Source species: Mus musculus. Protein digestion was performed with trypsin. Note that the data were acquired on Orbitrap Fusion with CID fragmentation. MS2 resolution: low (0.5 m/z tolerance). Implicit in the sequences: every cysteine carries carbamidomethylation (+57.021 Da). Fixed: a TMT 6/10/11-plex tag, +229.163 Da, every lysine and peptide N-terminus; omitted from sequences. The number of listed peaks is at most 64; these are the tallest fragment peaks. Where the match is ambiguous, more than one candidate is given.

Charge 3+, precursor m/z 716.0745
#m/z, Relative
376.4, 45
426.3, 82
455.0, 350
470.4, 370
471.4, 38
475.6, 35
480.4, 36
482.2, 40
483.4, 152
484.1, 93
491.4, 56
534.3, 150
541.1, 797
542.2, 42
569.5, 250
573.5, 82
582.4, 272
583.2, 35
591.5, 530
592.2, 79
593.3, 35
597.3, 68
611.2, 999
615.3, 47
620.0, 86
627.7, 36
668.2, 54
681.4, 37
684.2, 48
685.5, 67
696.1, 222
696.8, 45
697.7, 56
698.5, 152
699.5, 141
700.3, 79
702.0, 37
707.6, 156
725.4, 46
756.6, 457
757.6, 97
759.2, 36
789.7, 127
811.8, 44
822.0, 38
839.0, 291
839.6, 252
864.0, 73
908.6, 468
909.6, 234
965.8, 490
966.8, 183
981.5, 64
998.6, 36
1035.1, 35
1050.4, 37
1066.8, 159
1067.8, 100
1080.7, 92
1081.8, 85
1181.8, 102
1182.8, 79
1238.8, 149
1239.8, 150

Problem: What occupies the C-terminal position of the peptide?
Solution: Arginine, R.

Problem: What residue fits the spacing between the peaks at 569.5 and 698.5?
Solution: The step is 129.0; glutamate (E) has residue mass 129.0 and matches it.

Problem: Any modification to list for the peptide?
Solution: No, nothing to report.

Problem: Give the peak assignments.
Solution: y4 = 470.4, y5 +V = 569.5, y6 +E = 698.5, y7 +I = 811.8, y8 +P = 908.6, y8++ = 455.0, y9 +G = 965.8, y9++ = 483.4, y10 +T = 1066.8, y10++ = 534.3, y13++ +PQV = 696.1, b4 = 685.5, b5 +A = 756.6, b7 +PQ = 981.5, b8 +V = 1080.7, b8++ = 541.1, b9 +T = 1181.8, b9++ = 591.5, b10 +G = 1238.8, b10++ = 620.0, b13++ +PIE = 789.7, b14++ +V = 839.0, b9-H2O++ = 582.4, b10-H2O++ = 611.2, y4 13C = 471.4, b5 13C = 757.6, y8 13C = 909.6, y9 13C = 966.8, y10 13C = 1067.8, b9 13C = 1182.8

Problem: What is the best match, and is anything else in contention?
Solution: PQTEAPQVTGPIEVPVVR [99%]

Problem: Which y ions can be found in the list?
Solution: y4, y5, y6, y7, y8, y9, y10 and y13.